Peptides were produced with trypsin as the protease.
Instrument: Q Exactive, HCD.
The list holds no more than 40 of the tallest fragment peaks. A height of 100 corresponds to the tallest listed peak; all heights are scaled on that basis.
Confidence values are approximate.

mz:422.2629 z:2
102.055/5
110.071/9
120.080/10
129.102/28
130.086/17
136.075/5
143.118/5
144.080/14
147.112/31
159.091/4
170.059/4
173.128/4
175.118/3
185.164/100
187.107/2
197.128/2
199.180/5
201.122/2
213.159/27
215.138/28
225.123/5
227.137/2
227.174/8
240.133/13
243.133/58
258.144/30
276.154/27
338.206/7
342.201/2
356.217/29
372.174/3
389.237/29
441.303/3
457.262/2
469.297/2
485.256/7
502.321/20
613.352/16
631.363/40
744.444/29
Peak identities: [(185.164, "a2+"), (243.133, "internal-LE"), (631.363, "y5+"), (147.112, "y1+"), (258.144, "y2-H2O+"), (356.217, "internal-LEL"), (389.237, "y3+"), (744.444, "y6+"), (129.102, "y1-H2O+"), (215.138, "internal-LE-CO"), (276.154, "y2+"), (213.159, "b2+"), (502.321, "y4+"), (130.086, "y1-NH3+"), (613.352, "y5-H2O+"), (227.174, "internal-LL"), (338.206, "internal-LEL-H2O"), (485.256, "internal-ELLE"), (199.180, "internal-LL-CO"), (225.123, "internal-LE-H2O"), (102.055, "Imm-E"), (342.201, "b3+"), (469.297, "internal-LELL")]
Interpretation: VLELLEK, probability 50% / VIELLEK, probability 50%
The sequence fits with Ile and with Leu.